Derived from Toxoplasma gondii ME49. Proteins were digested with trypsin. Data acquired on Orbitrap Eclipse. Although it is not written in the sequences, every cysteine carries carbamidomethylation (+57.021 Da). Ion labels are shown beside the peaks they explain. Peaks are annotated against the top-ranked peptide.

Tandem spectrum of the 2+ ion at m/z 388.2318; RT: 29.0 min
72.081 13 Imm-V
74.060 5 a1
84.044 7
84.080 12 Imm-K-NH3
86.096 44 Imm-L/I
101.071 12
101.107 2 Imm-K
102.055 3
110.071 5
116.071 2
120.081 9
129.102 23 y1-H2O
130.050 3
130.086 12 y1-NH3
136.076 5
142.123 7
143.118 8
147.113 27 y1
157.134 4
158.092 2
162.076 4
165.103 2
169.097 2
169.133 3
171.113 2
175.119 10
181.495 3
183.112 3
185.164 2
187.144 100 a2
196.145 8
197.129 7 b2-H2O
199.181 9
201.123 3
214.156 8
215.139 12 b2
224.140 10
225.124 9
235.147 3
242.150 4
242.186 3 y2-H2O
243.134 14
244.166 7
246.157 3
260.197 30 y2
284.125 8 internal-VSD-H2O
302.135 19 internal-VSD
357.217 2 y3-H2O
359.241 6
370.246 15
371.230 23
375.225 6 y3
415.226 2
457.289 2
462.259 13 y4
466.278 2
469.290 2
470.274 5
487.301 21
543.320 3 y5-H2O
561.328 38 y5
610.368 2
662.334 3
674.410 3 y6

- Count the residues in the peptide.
  The peptide has 7 residues.

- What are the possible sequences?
  TIVSDLK (99%)

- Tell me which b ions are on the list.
  b2.

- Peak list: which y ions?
  y1, y2, y3, y4, y5 and y6.

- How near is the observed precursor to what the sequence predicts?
  The calculated value is m/z 388.2316, and the resulting error is +0.4 ppm.

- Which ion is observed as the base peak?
  m/z: 187.144 | Ion: a2 | Description: the first 2 residues (TI), charge 1+, minus CO